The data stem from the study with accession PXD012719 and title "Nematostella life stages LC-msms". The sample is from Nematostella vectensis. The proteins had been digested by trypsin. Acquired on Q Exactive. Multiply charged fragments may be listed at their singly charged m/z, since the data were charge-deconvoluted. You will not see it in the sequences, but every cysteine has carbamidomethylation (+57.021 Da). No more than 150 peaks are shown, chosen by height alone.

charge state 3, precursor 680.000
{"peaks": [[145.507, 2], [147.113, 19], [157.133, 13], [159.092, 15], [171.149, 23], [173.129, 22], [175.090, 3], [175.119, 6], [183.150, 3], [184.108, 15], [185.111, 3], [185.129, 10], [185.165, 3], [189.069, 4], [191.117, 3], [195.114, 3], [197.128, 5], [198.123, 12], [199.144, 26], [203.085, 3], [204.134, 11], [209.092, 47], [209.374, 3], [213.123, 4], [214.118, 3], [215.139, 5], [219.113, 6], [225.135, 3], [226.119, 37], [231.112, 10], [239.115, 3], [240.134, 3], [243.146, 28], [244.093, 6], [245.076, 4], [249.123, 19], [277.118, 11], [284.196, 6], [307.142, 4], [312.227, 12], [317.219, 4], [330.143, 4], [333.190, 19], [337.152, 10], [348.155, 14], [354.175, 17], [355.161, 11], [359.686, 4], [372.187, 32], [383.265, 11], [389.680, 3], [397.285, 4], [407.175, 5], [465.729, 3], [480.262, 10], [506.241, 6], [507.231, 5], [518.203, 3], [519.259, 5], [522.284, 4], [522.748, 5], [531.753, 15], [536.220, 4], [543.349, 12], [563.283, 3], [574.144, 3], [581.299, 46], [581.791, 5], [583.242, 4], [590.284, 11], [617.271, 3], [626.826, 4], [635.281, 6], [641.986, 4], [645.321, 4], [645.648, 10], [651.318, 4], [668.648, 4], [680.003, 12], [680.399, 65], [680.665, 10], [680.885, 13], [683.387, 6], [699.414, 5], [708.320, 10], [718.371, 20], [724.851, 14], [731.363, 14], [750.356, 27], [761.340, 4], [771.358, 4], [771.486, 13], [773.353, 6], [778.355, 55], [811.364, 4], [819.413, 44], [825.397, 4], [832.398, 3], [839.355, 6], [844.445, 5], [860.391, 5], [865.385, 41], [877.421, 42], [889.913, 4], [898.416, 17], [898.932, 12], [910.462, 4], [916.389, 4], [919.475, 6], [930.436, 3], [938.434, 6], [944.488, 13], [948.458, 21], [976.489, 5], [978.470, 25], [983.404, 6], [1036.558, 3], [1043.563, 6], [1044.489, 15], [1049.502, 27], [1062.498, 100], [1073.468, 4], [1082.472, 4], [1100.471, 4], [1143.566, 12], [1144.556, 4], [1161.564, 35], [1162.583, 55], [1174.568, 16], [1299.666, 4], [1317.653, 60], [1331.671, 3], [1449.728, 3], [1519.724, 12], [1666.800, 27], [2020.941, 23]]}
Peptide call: NKEFAMGVVNETHTFWK
Reliability: 99%
Formula: C93H136N24O26S | Calculated monoisotopic mass: 2036.9778 Da | Intensity explained: 57% | Cleavages seen: 16 of 16 | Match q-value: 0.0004 | Protein match: Inorganic pyrophosphatase (NEMVEDRAFT_v1g191879, A7SNY2) | Residues: 213-229 | Measured neutral mass: 2036.978 Da | Order not fixed by the main ion series: none
What each peak is: 147.113 [y1 +K], 333.190 [y2 +W], 480.262 [y3 +F], 581.299 [y4 +T], 718.371 [y5 +H], 359.686 [y5 2+], 819.413 [y6 +T], 948.458 [y7 +E], 1062.498 [y8 +N], 531.753 [y8 2+], 1161.564 [y9 +V], 1317.653 [y11 +GV], 724.851 [y12 2+ +M], 1519.724 [y13 +A], 1666.800 [y14 +F], 898.416 [y15 2+ +E], 641.986 [y16 3+ +K], 243.146 [b2 +NK], 372.187 [b3 +E], 519.259 [b4 +F], 590.284 [b5 +A], 778.355 [b7 +MG], 389.680 [b7 2+], 877.421 [b8 +V], 976.489 [b9 +V], 930.436 [y7-H2O], 465.729 [y7-H2O 2+], 1044.489 [y8-H2O], 522.748 [y8-H2O 2+], 1143.566 [y9-H2O], 825.397 [y14-NH3 2+], 889.913 [y15-NH3 2+], 225.135 [b2-H2O], 226.119 [b2-NH3], 354.175 [b3-H2O], 355.161 [b3-NH3], 860.391 [b8-NH3], 771.358 [b14-NH3 2+], 750.356 [a7], 680.003 [parent 3+], 171.149 [int. VV-CO], 175.090 [int. AM-CO], 189.069 [int. MG], 191.117 [int. FA-CO], 199.144 [int. VV], 203.085 [int. AM], 214.118 [int. VN], 219.113 [int. FA], 231.112 [int. TF-H2O], 239.115 [int. TH], 244.093 [int. NE], 249.123 [int. TF], 277.118 [int. EF], 330.143 [int. EFA-H2O], 348.155 [int. EFA], 407.175 [int. FAMG], 159.092 [W immonium]